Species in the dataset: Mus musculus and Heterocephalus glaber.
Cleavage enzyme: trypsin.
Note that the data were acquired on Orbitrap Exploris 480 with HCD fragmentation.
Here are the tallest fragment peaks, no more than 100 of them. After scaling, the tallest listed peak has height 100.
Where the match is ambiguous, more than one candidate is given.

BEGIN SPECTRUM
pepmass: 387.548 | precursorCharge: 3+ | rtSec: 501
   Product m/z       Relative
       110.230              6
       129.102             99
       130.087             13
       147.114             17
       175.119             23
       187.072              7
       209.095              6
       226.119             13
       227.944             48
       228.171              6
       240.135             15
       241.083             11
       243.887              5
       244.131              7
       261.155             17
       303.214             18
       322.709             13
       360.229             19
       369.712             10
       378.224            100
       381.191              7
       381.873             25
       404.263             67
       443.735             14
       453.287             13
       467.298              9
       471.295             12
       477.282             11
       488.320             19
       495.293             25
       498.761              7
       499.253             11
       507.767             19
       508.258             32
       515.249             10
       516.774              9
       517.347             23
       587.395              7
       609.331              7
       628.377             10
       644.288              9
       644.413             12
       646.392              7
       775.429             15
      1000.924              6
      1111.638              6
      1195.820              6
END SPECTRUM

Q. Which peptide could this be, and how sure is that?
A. KQEEELTKR
Certainty: almost certain

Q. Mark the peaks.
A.
y_1: 175.119
b_2-NH3: 240.135
y_2: 303.214
precursor-NH3³⁺: 381.873
y_3: 404.263
y_7-H2O²⁺: 443.735
y_8-H2O²⁺: 507.767
y_8-NH3²⁺: 508.258
b_4: 515.249
y_8²⁺: 516.774
y_4: 517.347
y_5-H2O: 628.377
b_5: 644.288
y_5: 646.392
y_6: 775.429

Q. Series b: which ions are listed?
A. b4 and b5.

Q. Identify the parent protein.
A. UBX domain-containing protein 4 (Ubxn4, Q8VCH8, Mus musculus), residues 240 to 248 (not unique: other genes encoding it, 1).

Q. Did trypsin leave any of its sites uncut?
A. 2, located after K1 and K8.